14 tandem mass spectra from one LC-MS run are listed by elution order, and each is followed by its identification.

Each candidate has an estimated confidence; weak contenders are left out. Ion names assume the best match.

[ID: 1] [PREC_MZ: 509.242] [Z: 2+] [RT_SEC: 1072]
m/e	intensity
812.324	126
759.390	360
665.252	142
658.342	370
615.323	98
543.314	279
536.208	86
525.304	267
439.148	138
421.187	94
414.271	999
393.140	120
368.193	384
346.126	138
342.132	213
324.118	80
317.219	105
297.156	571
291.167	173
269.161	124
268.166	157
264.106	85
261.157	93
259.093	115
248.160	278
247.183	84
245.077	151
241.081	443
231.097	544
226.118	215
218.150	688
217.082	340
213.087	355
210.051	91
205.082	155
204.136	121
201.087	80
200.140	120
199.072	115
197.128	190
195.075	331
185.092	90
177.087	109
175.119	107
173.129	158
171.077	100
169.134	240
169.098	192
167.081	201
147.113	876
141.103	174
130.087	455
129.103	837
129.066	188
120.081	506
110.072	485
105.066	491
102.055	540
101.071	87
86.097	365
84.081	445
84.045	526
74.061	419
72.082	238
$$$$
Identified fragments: {"147.11": "y1+ +K", "218.15": "y2+ +A", "317.22": "y3+ +V", "414.27": "y4+ +P", "543.31": "y5+ +E", "658.34": "y6+ +D", "759.39": "y7+ +T", "259.09": "b2+ +EE", "129.10": "y1-H2O+", "130.09": "y1-NH3+", "200.14": "y2-H2O+", "525.30": "y5-H2O+", "241.08": "b2-H2O+", "342.13": "b3-H2O+", "102.06": "a1+", "231.10": "a2+", "268.17": "internal PVA", "346.13": "internal ETD", "72.08": "immonium V", "74.06": "immonium T", "84.05": "immonium E-H2O", "84.08": "immonium K-NH3"}
Assignment: EETDEPVAK - almost certain, 99%
PTMs: none; Source protein: SURF6 homolog gldi-11 (gldi-11, Q23525); Species: Caenorhabditis elegans

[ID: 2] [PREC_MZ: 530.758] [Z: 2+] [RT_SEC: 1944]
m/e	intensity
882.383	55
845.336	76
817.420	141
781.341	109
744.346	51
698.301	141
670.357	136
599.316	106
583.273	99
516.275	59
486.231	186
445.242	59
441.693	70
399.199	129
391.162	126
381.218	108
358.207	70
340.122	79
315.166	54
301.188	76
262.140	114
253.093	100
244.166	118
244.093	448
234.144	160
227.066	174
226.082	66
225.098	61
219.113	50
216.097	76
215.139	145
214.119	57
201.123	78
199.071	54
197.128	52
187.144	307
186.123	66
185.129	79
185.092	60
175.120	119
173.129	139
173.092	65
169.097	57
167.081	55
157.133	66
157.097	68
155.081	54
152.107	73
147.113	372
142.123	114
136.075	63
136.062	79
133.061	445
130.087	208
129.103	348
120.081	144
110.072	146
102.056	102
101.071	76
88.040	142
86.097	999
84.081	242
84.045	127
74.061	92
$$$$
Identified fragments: {"147.11": "y1+ +K", "262.14": "y2+ +D", "399.20": "y3+ +H", "486.23": "y4+ +S", "599.32": "y5+ +I", "670.36": "y6+ +A", "817.42": "y7+ +F", "244.09": "b2+ +DQ", "391.16": "b3+ +F", "129.10": "y1-H2O+", "130.09": "y1-NH3+", "226.08": "b2-H2O+", "227.07": "b2-NH3+", "88.04": "a1+", "216.10": "a2+", "157.13": "internal AI-CO", "173.13": "internal IS-CO", "185.13": "internal AI", "201.12": "internal IS", "219.11": "internal FA", "225.10": "internal SH", "253.09": "internal HD", "340.12": "internal SHD", "84.05": "immonium Q-NH3", "84.08": "immonium K-NH3", "86.10": "immonium L/I", "101.07": "immonium Q", "110.07": "immonium H", "120.08": "immonium F"}
Assignment: DQFAISHDK - almost certain, 99%
PTMs: none; Source protein: Eukaryotic translation initiation factor 3 subunit B (eif-3.B, Q9XWI6); Species: Caenorhabditis elegans

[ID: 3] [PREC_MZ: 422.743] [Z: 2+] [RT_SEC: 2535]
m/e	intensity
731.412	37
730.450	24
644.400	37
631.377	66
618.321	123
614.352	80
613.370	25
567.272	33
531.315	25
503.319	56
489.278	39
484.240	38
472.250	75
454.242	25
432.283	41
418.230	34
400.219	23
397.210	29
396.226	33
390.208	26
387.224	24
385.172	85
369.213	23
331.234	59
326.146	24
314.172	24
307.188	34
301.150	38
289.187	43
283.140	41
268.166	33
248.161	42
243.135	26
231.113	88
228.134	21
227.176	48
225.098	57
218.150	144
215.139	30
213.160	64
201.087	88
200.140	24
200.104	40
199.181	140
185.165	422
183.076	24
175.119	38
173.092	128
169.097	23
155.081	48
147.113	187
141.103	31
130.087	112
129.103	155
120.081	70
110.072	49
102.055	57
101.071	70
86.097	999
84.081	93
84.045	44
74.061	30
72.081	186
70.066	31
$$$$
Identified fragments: {"147.11": "y1+ +K", "218.15": "y2+ +A", "289.19": "y3+ +A", "418.23": "y4+ +E", "531.32": "y5+ +I", "644.40": "y6+ +L", "387.22": "y7++ +E", "201.09": "b2+ +AE", "314.17": "b3+ +L", "129.10": "y1-H2O+", "130.09": "y1-NH3+", "200.14": "y2-H2O+", "400.22": "y4-H2O+", "183.08": "b2-H2O+", "173.09": "a2+", "84.05": "immonium E-H2O", "84.08": "immonium K-NH3", "86.10": "immonium L/I", "102.06": "immonium E"}
Assignment: AELIEAAK - almost certain, 99%
PTMs: none; Source protein: DAF-16/FOXO Controlled, germline Tumor affecting (dct-16, Q9XX57); Species: Caenorhabditis elegans

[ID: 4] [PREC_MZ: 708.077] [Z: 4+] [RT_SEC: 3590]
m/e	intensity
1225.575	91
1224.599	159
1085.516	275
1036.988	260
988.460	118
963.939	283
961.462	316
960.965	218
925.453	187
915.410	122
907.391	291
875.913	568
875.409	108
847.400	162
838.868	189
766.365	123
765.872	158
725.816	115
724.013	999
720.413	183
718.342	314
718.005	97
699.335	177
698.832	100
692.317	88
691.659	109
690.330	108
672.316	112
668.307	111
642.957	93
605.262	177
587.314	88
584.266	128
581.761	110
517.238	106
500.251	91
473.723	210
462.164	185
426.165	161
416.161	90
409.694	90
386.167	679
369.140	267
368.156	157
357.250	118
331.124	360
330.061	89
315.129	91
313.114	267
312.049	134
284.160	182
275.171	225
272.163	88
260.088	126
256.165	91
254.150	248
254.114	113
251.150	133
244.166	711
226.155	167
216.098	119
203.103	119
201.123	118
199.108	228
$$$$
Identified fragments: {"244.17": "y2+ +PK", "357.25": "y3+ +L", "720.41": "y6+ +PEH", "1224.60": "y11+", "988.46": "y18++", "1036.99": "y19++ +P", "691.66": "y19+++", "1085.52": "y20++ +P", "724.01": "y20+++", "216.10": "b3+ +AGS", "331.12": "b4+ +D", "462.16": "b5+ +M", "226.16": "y2-H2O+", "668.31": "y12-NH3++", "313.11": "b4-H2O+", "260.09": "internal GSD", "386.17": "internal SNSP", "584.27": "internal PPNSTS"}
Assignment: AGSDMPTPPNSTSPHQSESNSPEHLPK - highly likely, 90%
PTMs: none; Source protein: La-related protein 1 (larp-1, D5MCN2); Species: Caenorhabditis elegans

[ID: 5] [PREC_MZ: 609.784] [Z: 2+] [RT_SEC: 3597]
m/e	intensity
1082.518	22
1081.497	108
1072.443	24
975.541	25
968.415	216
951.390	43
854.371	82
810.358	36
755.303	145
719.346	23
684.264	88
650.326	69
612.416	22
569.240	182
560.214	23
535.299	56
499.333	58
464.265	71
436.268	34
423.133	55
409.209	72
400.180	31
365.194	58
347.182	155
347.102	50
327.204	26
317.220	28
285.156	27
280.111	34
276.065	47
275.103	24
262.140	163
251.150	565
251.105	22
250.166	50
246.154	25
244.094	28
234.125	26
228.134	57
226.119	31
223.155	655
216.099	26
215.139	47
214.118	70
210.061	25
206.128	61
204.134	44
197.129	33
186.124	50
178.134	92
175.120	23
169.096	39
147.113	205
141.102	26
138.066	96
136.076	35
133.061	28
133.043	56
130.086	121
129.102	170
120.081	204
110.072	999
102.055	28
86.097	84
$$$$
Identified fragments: {"147.11": "y1+ +K", "262.14": "y2+ +D", "409.21": "y3+ +F", "569.24": "y4+ +C(+57.02)", "684.26": "y5+ +D", "755.30": "y6+ +A", "854.37": "y7+ +V", "968.42": "y8+ +N", "1081.50": "y9+ +L", "251.15": "b2+ +HL", "365.19": "b3+ +N", "464.27": "b4+ +V", "535.30": "b5+ +A", "650.33": "b6+ +D", "810.36": "b7+ +C(+57.02)", "1072.44": "b9+ +FD", "129.10": "y1-H2O+", "130.09": "y1-NH3+", "951.39": "y8-NH3+", "347.18": "b3-H2O+", "223.16": "a2+", "436.27": "a4+", "186.12": "internal NV-CO", "214.12": "internal NV", "228.13": "internal LN", "276.07": "internal DC(+57.02)", "285.16": "internal NVA", "327.20": "internal LNV", "347.10": "internal ADC(+57.02)", "400.18": "internal NVAD", "423.13": "internal DC(+57.02)F", "86.10": "immonium L/I", "110.07": "immonium H", "120.08": "immonium F", "133.04": "immonium C(cam)"}
Assignment: HLNVADC(+57.02)FDK - almost certain, 99%
PTMs: carbamidomethylation on C7; Source protein: Large ribosomal subunit protein mL62 (mrpl-58, Q95QC2); Species: Caenorhabditis elegans

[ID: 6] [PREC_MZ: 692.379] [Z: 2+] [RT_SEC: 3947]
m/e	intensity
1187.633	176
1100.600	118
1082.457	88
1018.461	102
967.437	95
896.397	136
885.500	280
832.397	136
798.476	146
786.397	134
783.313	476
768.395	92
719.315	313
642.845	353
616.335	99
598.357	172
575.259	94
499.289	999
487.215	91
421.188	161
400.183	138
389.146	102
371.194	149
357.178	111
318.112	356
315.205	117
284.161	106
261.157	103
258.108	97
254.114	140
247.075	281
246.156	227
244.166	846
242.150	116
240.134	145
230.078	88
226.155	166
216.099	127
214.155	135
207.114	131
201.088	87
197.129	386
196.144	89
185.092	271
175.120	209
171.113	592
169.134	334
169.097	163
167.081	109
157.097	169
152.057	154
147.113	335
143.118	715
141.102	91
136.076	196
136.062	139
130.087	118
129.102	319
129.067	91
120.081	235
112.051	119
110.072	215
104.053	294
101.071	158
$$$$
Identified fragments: {"147.11": "y1+ +K", "244.17": "y2+ +P", "315.21": "y3+ +A", "499.29": "y5+ +PS", "598.36": "y6+ +V", "798.48": "y8+ +SI", "885.50": "y9+ +S", "1100.60": "y11+ +SQ", "1187.63": "y12+ +S", "642.85": "y13++ +P", "197.13": "b2+ +VP", "284.16": "b3+ +S", "371.19": "b4+ +S", "786.40": "b8+", "129.10": "y1-H2O+", "130.09": "y1-NH3+", "226.16": "y2-H2O+", "768.40": "b8-H2O+", "169.13": "a2+", "400.18": "internal PSSQ", "487.22": "internal PSSQS", "101.07": "immonium Q"}
Assignment: VPSSQSSIVPSAPK - almost certain, 99%
PTMs: none; Source protein: RING-type E3 ubiquitin transferase (znf-598, A0A5K1ICF1); Species: Caenorhabditis elegans

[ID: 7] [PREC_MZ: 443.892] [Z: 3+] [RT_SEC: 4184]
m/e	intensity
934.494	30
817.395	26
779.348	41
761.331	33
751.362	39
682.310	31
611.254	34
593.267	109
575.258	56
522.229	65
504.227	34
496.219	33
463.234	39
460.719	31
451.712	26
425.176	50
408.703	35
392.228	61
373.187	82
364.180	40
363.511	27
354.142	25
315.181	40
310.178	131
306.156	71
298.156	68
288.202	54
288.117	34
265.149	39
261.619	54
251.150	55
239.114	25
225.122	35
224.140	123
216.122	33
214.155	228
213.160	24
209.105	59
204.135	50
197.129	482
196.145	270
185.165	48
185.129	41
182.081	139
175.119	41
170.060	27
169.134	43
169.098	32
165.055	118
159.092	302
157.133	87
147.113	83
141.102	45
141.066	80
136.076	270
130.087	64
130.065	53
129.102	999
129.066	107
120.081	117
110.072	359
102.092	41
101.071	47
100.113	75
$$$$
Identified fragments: {"182.08": "y1+ +Y", "310.18": "y2+ +K", "682.31": "y5+ +DAW", "460.72": "y7++ +HT", "363.51": "y9+++ +PA", "451.71": "y7-H2O++", "224.14": "b2-H2O+", "225.12": "b2-NH3+", "392.23": "b4-H2O+", "265.15": "b5-H2O++", "373.19": "b7-H2O++", "817.40": "b8-NH3+", "408.70": "b8-H2O++", "101.07": "a1+", "214.16": "a2+", "288.12": "internal TDA", "306.16": "internal PAH", "354.14": "internal HTD", "425.18": "internal AHTD", "522.23": "internal PAHTD", "593.27": "internal PAHTDA", "110.07": "immonium H", "136.08": "immonium Y", "159.09": "immonium W"}
Assignment: QLPAHTDAWKY - highly likely, 90%
PTMs: none; Source protein: Complex I-B12 (CELE_Y38E10A.24, Q9NAI7); Species: Caenorhabditis elegans

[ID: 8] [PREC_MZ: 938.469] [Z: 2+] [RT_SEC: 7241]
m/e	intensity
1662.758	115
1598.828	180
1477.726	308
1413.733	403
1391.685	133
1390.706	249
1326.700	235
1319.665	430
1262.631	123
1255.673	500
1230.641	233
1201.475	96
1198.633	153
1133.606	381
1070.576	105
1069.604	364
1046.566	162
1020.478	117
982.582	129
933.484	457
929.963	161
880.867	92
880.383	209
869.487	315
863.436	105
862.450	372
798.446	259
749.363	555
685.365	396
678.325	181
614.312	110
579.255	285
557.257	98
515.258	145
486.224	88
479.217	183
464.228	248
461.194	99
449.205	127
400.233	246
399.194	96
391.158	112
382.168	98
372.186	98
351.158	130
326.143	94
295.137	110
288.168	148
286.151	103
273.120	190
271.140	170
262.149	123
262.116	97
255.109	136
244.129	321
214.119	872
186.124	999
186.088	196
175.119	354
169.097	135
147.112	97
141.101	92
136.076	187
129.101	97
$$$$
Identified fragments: {"175.12": "y1+ +R", "464.23": "y4+ +M(+15.99)AA", "579.26": "y5+ +D", "678.33": "y6+ +V", "749.36": "y7+ +A", "862.45": "y8+ +I", "933.48": "y9+ +A", "1046.57": "y10+ +L", "1133.61": "y11+ +S", "1262.63": "y12+ +E", "1319.67": "y13+ +G", "1390.71": "y14+ +A", "1477.73": "y15+ +S", "214.12": "b2+ +NV", "271.14": "b3+ +G", "399.19": "b4+ +Q", "400.23": "y4-CH4SO+", "515.26": "y5-CH4SO+", "685.37": "y7-CH4SO+", "798.45": "y8-CH4SO+", "869.49": "y9-CH4SO+", "1069.60": "y11-CH4SO+", "1255.67": "y13-CH4SO+", "1326.70": "y14-CH4SO+", "1413.73": "y15-CH4SO+", "382.17": "b4-NH3+", "186.12": "a2+", "929.96": "parent-NH3++", "186.09": "internal GQ", "255.11": "internal GQS-H2O", "273.12": "internal GQS", "372.19": "internal VGQS"}
Assignment: NVGQSAGESLAIAVDM(+15.99)AAR - almost certain, 99%
PTMs: oxidation on M16; Source protein: Large ribosomal subunit protein mL44 (mrpl-44, P34384); Species: Caenorhabditis elegans

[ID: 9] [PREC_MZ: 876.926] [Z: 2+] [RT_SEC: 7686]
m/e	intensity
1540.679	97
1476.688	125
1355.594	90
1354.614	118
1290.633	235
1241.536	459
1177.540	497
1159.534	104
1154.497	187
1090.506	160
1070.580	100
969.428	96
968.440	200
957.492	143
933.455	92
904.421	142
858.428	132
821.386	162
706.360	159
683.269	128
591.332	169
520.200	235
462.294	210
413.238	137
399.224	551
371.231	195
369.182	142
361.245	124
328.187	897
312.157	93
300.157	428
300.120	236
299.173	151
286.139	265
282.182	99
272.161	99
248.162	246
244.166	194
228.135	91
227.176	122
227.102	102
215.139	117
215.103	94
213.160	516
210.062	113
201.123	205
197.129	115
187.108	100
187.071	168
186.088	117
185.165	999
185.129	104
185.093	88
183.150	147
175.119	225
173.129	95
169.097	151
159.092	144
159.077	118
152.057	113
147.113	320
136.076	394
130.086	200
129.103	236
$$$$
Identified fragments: {"147.11": "y1+ +K", "248.16": "y2+ +T", "361.25": "y3+ +L", "462.29": "y4+ +T", "591.33": "y5+ +E", "706.36": "y6+ +D", "821.39": "y7+ +D", "968.44": "y8+ +M(+15.99)", "1154.50": "y9+ +W", "1241.54": "y10+ +S", "1354.61": "y11+ +L", "1540.68": "y13+ +DA", "213.16": "b2+ +LV", "328.19": "b3+ +D", "399.22": "b4+ +A", "129.10": "y1-H2O+", "130.09": "y1-NH3+", "904.42": "y8-CH4SO+", "1090.51": "y9-CH4SO+", "1177.54": "y10-CH4SO+", "1476.69": "y13-CH4SO+", "185.17": "a2+", "371.23": "a4+", "159.08": "internal DA-CO", "173.13": "internal LS-CO", "185.13": "internal AL", "187.07": "internal DA", "187.11": "internal VD-CO", "197.13": "internal TL-H2O", "201.12": "internal LS", "215.10": "internal VD", "215.14": "internal TL", "272.16": "internal ALS", "286.14": "internal VDA", "300.16": "internal DAL", "159.09": "immonium W"}
Assignment: LVDALSWM(+15.99)DDETLTK - almost certain, 99%
PTMs: oxidation on M8; Source protein: Fatty acyl-CoA reductase (fard-1, Q9TZL9); Species: Caenorhabditis elegans

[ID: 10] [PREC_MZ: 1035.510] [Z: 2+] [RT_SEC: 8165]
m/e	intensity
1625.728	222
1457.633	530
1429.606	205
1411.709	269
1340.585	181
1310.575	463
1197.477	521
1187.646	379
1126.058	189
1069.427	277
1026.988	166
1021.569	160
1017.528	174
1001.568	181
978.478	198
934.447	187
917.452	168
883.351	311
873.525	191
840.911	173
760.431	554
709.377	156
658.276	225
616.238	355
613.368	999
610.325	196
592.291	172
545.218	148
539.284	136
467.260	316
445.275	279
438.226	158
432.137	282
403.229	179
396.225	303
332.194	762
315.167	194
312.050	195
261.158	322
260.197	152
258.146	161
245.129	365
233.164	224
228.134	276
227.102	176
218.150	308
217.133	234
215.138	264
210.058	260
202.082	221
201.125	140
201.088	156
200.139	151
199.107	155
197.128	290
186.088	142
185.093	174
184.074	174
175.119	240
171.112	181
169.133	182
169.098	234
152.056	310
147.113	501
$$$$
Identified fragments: {"147.11": "y1+ +K", "218.15": "y2+ +A", "332.19": "y3+ +N", "445.28": "y4+ +L", "613.37": "y6+ +PA", "760.43": "y7+ +F", "873.53": "y8+ +I", "1001.57": "y9+ +Q", "1187.65": "y10+ +W", "978.48": "y17++", "202.08": "b2+ +NS", "432.14": "b4+ +DD", "545.22": "b5+ +I", "883.35": "b8+ +NSH", "1069.43": "b9+ +W", "1197.48": "b10+ +Q", "1310.58": "b11+ +I", "1457.63": "b12+ +F", "1625.73": "b14+ +PA", "200.14": "y2-H2O+", "201.13": "y2-NH3+", "315.17": "y3-NH3+", "184.07": "b2-H2O+", "1026.99": "parent-NH3++", "169.10": "internal PA", "186.09": "internal NA", "217.13": "internal FP-CO", "228.13": "internal IN", "233.16": "internal IF-CO", "245.13": "internal FP", "261.16": "internal IF", "396.23": "internal PALN", "467.26": "internal PALNA"}
Assignment: NSDDINSHWQIFPALNAK - almost certain, 99%
PTMs: none; Source protein: MIR domain-containing protein (CELE_R12E2.13, O61793); Species: Caenorhabditis elegans

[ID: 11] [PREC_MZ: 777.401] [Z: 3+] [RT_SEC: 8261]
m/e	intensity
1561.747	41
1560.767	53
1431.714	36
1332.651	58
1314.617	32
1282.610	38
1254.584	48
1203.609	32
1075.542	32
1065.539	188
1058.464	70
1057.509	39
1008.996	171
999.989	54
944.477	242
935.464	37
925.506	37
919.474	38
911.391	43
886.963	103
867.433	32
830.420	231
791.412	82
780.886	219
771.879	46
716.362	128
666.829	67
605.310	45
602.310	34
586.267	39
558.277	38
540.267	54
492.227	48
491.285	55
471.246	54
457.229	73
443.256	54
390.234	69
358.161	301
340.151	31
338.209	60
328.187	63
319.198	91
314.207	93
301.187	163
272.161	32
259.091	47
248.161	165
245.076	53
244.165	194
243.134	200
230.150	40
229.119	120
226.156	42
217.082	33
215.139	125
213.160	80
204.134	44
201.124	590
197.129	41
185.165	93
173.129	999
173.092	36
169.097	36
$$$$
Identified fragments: {"248.16": "y2+ +TK", "319.20": "y3+ +A", "390.23": "y4+ +A", "491.29": "y5+ +T", "1075.54": "y10+", "1203.61": "y11+ +Q", "602.31": "y11++", "1332.65": "y12+ +E", "666.83": "y12++", "1431.71": "y13+ +V", "716.36": "y13++", "1560.77": "y14+ +E", "780.89": "y14++", "830.42": "y15++ +V", "886.96": "y16++ +L", "944.48": "y17++ +D", "1009.00": "y18++ +E", "1065.54": "y19++ +L", "201.12": "b2+ +SI", "314.21": "b3+ +L", "558.28": "b5+ +ED", "230.15": "y2-H2O+", "301.19": "y3-H2O+", "771.88": "y14-H2O++", "935.46": "y17-H2O++", "999.99": "y18-H2O++", "540.27": "b5-H2O+", "173.13": "a2+", "173.09": "internal TA", "185.17": "internal LV-CO", "213.16": "internal LV", "215.14": "internal LE-CO", "217.08": "internal ED-CO", "229.12": "internal DL", "243.13": "internal LE", "245.08": "internal ED", "328.19": "internal DLV", "340.15": "internal LED-H2O", "358.16": "internal LED", "457.23": "internal EDLV", "471.25": "internal ILED"}
Assignment: SILEDLVEVEQQRGNETAATK - almost certain, 99%
PTMs: none; Source protein: Signal recognition particle subunit SRP72 (srpa-72, P91240); Species: Caenorhabditis elegans

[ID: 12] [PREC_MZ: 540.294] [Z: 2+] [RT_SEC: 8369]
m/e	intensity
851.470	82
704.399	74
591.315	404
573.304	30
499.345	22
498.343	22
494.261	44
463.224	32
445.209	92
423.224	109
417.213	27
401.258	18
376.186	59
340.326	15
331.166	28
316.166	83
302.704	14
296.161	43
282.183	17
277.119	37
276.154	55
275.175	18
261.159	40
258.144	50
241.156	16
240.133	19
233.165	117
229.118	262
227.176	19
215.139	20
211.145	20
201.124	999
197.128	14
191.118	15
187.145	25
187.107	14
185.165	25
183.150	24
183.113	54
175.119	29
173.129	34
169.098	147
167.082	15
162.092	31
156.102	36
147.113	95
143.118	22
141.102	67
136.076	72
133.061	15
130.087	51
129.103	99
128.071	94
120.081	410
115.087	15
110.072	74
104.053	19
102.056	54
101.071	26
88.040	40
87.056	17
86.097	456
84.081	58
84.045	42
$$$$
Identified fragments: {"147.11": "y1+ +K", "276.15": "y2+ +E", "423.22": "y3+ +F", "494.26": "y4+ +A", "591.32": "y5+ +P", "296.16": "y5++", "704.40": "y6+ +L", "851.47": "y7+ +F", "229.12": "b2+ +DI", "376.19": "b3+ +F", "129.10": "y1-H2O+", "130.09": "y1-NH3+", "258.14": "y2-H2O+", "573.30": "y5-H2O+", "88.04": "a1+", "201.12": "a2+", "141.10": "internal PA-CO", "169.10": "internal PA", "183.15": "internal LP-CO", "211.15": "internal LP", "233.17": "internal IF-CO", "261.16": "internal IF", "277.12": "internal FE", "282.18": "internal LPA", "316.17": "internal PAF", "445.21": "internal PAFE", "84.05": "immonium E-H2O", "84.08": "immonium K-NH3", "86.10": "immonium L/I", "102.06": "immonium E", "120.08": "immonium F"}
Assignment: DIFLPAFEK - almost certain, 99%
PTMs: none; Source protein: Probable glutathione S-transferase 5 (gst-5, Q09596); Species: Caenorhabditis elegans

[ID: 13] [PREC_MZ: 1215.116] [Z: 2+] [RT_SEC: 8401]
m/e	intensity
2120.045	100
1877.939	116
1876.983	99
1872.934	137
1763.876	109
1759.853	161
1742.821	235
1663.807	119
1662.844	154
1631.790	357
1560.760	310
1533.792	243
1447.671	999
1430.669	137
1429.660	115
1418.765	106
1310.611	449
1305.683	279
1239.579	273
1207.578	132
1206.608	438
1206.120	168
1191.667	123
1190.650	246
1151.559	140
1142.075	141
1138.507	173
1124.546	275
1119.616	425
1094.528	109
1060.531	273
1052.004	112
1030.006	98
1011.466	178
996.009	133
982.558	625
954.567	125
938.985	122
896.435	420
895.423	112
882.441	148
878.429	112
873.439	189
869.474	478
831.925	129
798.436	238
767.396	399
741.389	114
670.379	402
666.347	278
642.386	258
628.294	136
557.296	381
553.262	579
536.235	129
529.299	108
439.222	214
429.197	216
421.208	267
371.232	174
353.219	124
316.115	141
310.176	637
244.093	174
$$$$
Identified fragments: {"310.18": "y2+ +YK", "439.22": "y3+ +E", "553.26": "y4+ +N", "666.35": "y5+ +L", "767.40": "y6+ +T", "896.44": "y7+ +E", "1011.47": "y8+ +D", "1124.55": "y9+ +L", "1239.58": "y10+ +D", "1310.61": "y11+ +A", "1447.67": "y12+ +H", "1560.76": "y13+ +I", "1631.79": "y14+ +A", "1759.85": "y15+ +Q", "1872.93": "y16+ +I", "1030.01": "y18++ +GE", "1094.53": "y19++ +E", "371.23": "b3+ +KLE", "557.30": "b5+ +GE", "670.38": "b6+ +I", "798.44": "b7+ +Q", "869.47": "b8+ +A", "982.56": "b9+ +I", "1119.62": "b10+ +H", "1190.65": "b11+ +A", "1305.68": "b12+ +D", "1418.77": "b13+ +L", "1533.79": "b14+ +D", "1662.84": "b15+ +E", "831.93": "b15++", "1763.88": "b16+ +T", "882.44": "b16++", "1876.98": "b17+ +L", "938.99": "b17++", "996.01": "b18++ +N", "2120.05": "b19+ +E", "1060.53": "b19++", "1142.08": "b20++ +Y", "421.21": "y3-H2O+", "536.24": "y4-NH3+", "878.43": "y7-H2O+", "1429.66": "y12-H2O+", "1742.82": "y15-NH3+", "353.22": "b3-H2O+", "873.44": "b16-H2O++", "1052.00": "b19-NH3++", "529.30": "a5+", "642.39": "a6+", "954.57": "a9+", "1206.12": "parent-H2O++", "1206.61": "parent-NH3++", "244.09": "internal NE", "316.12": "internal EGE", "429.20": "internal LEGE", "1430.67": "y12-H2O+ iso1"}
Assignment: KLEGEIQAIHADLDETLNEYK - almost certain, 99%
PTMs: none; Source protein: Myosin-4 (unc-54, P02566); Species: Caenorhabditis elegans

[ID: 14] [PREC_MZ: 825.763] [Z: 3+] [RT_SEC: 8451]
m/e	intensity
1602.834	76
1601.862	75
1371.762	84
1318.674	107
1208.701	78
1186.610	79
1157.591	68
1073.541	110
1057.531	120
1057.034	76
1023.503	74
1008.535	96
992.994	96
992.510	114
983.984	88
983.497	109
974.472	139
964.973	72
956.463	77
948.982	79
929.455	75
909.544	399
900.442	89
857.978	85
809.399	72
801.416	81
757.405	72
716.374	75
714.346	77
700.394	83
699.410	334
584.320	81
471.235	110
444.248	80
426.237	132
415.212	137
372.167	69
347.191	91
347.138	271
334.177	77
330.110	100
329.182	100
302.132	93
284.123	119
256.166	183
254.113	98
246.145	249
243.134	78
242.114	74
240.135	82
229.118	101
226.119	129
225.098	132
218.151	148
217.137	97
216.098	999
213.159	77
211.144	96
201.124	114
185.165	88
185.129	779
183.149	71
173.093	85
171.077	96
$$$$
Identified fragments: {"218.15": "y2+ +AK", "347.19": "y3+ +E", "699.41": "y7+", "909.54": "y9+ +PI", "1208.70": "y12+ +NGK", "1371.76": "y13+ +Y", "1601.86": "y15+ +ET", "801.42": "y15++", "857.98": "y16++ +I", "1008.54": "y19++ +DSV", "216.10": "b2+ +TN", "347.14": "b3+ +M", "201.12": "y2-NH3+", "329.18": "y3-H2O+", "330.11": "b3-NH3+", "240.14": "internal PAA", "256.17": "internal AAI", "284.12": "internal DSV-H2O", "302.13": "internal DSV"}
Assignment: TNMIDSVIETYNGKPIPAAIEAK - almost certain, 99%
PTMs: none; Source protein: Eukaryotic translation initiation factor 3 subunit E (eif-3.E, O61820); Species: Caenorhabditis elegans

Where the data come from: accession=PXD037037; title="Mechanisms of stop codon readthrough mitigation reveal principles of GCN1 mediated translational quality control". Species in the dataset: Caenorhabditis elegans and Homo sapiens. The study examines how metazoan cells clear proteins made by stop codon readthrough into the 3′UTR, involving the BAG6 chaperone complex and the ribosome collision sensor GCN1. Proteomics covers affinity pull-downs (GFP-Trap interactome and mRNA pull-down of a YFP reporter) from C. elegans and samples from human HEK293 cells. Proteins were subjected to digestion with trypsin. Mass spectrometer Q Exactive HF, fragmentation HCD.